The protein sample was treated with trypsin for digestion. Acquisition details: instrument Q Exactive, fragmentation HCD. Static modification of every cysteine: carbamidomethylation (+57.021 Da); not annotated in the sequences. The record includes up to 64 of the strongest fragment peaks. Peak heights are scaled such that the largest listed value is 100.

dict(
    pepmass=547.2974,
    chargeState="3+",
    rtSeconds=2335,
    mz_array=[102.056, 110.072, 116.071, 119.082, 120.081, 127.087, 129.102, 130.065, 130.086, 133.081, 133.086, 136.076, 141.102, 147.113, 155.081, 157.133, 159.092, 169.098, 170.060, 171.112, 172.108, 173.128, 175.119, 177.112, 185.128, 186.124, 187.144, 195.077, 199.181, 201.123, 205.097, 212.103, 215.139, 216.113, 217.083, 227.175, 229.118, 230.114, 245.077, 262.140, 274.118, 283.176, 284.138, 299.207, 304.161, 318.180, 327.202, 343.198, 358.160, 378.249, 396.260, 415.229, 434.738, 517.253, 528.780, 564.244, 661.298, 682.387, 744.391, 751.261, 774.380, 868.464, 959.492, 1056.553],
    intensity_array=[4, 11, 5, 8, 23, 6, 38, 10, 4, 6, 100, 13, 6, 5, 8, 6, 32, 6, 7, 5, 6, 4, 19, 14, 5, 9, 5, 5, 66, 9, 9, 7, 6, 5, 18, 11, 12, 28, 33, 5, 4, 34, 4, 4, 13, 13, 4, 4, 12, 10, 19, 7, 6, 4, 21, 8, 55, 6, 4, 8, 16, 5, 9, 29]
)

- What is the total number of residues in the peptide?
  A total of 14 residues.

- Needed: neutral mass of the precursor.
  With 1.00728 as the proton mass, (m/z − 1.00728) × 3 = 1638.870 Da.

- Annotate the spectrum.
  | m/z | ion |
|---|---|
| 175.119 | y1 +R |
| 304.161 | y2 +E |
| 564.244 | y4 +ME |
| 661.298 | y5 +P |
| 774.380 | y6 +L |
| 959.492 | y8 +GK |
| 1056.553 | y9 +P |
| 528.780 | y9^2 |
| 227.175 | b2 +LI |
| 199.181 | a2 |
| 283.176 | int. PGK |
| 299.207 | int. GKL |
| 358.160 | int. IDE |
| 396.260 | int. LPGK |
| 102.056 | E immonium |

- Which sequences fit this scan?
  1. LIDELPGKLPMEER - high, 99%